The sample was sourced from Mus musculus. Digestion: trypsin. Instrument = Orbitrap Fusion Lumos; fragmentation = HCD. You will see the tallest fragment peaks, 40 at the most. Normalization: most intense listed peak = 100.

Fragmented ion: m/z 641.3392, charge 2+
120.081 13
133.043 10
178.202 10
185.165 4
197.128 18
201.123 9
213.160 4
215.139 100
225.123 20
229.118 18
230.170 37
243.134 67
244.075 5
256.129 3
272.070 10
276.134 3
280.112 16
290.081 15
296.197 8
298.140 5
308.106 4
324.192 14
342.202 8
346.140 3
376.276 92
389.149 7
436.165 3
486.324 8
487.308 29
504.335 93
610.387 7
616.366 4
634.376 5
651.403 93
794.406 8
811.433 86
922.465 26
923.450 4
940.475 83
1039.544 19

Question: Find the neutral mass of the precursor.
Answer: M = (m/z − 1.00728) × 2 = 1280.664 Da.

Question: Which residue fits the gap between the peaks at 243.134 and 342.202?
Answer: Here the gap is 99.068, a match for valine (V) with its residue mass of 99.068.

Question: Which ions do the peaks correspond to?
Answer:
  376.28 y1+
  504.34 y2+
  651.40 y3+
  811.43 y4+
  940.48 y5+
  1039.54 y6+
  243.13 b2+
  342.20 b3+
  486.32 y2-H2O+
  487.31 y2-NH3+
  634.38 y3-NH3+
  794.41 y4-NH3+
  922.47 y5-H2O+
  923.45 y5-NH3+
  225.12 b2-H2O+
  324.19 b3-H2O+
  215.14 a2+
  185.17 int LV-CO
  201.12 int VE-CO
  213.16 int LV
  229.12 int VE
  272.07 int EC(cam)-H2O
  276.13 int FQ
  280.11 int C(cam)F-CO
  290.08 int EC(cam)
  308.11 int C(cam)F
  389.15 int VEC(cam)
  436.17 int C(cam)FQ
  120.08 imm F
  133.04 imm C(cam)
  230.17 intact tag

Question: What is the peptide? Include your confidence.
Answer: ELVEC(cam)FQK(tmt)
Match confidence: 0.99
Runners-up: nothing close

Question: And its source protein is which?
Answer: Delta(3,5)-Delta(2,4)-dienoyl-CoA isomerase, mitochondrial (Ech1, O35459), residues 87 to 94.